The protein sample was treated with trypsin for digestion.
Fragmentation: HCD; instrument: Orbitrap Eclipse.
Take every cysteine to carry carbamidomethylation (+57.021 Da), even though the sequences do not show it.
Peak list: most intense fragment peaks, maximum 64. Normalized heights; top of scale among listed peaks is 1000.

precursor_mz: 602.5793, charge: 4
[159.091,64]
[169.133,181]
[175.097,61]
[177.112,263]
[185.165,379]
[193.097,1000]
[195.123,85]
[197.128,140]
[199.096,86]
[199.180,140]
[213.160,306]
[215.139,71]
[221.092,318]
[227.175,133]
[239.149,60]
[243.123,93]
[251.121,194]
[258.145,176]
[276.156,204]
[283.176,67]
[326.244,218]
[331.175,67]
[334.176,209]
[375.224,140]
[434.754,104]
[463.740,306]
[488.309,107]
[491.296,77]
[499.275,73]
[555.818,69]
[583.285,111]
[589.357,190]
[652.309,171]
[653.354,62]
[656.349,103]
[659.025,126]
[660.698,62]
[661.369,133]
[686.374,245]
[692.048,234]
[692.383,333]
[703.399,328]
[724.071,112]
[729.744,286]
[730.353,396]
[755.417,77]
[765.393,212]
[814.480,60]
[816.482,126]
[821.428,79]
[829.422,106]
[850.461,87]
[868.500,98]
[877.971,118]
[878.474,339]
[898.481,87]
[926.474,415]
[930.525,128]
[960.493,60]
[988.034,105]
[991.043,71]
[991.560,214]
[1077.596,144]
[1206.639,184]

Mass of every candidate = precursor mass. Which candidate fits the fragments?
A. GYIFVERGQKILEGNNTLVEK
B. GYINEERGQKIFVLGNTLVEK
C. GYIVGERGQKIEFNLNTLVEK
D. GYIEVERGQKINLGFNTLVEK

Select C (GYIVGERGQKIEFNLNTLVEK). A count of matched b and y ions gives 10 for A, 10 for B, 16 for C and 11 for D.

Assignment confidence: 99%
Fragment matches:
a2: 193.10
b2: 221.09
y2-18: 258.15
y2: 276.16
b3: 334.18
y3: 375.22
y4: 488.31
y5: 589.36
y17^3: 659.03
y6-17: 686.37
y18^3: 692.05
y18^3 iso1: 692.38
y6: 703.40
y19^3: 729.74
y7: 816.48
y8: 930.53
b9: 960.49
y17^2: 988.03
y9: 1077.60
y10: 1206.64